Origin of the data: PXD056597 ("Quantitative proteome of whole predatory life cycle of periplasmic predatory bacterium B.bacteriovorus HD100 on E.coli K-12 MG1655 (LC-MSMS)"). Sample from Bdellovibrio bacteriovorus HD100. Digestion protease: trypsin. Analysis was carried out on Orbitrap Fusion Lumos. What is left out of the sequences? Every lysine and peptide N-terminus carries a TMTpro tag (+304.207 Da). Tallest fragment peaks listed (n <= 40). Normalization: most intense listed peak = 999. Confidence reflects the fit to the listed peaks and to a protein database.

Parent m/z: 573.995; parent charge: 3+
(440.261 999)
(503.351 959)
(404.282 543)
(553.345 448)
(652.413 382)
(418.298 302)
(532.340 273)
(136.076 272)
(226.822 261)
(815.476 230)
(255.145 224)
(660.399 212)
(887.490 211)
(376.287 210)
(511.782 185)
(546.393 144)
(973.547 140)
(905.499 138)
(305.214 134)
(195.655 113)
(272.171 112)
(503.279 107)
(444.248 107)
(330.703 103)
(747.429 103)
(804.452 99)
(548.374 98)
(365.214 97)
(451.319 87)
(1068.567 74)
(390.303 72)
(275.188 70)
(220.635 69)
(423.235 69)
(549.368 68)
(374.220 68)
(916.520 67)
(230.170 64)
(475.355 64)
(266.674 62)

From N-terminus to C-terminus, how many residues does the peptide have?
Number of residues: 13.

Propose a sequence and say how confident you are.
#1 INQSGTYVLPAPR: 99%

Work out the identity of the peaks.
136.08 Y immonium, 220.64 y4 2+, 255.15 y2-NH3, 272.17 y2, 305.21 whole tag, 390.30 a1, 418.30 b1, 423.24 y4-NH3, 440.26 y4, 532.34 b2, 553.35 y5, 652.41 y6, 660.40 b3, 747.43 b4, 804.45 b5, 815.48 y7, 887.49 b6-H2O, 905.50 b6, 916.52 y8, 973.55 y9, 1068.57 b7

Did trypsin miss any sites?
No.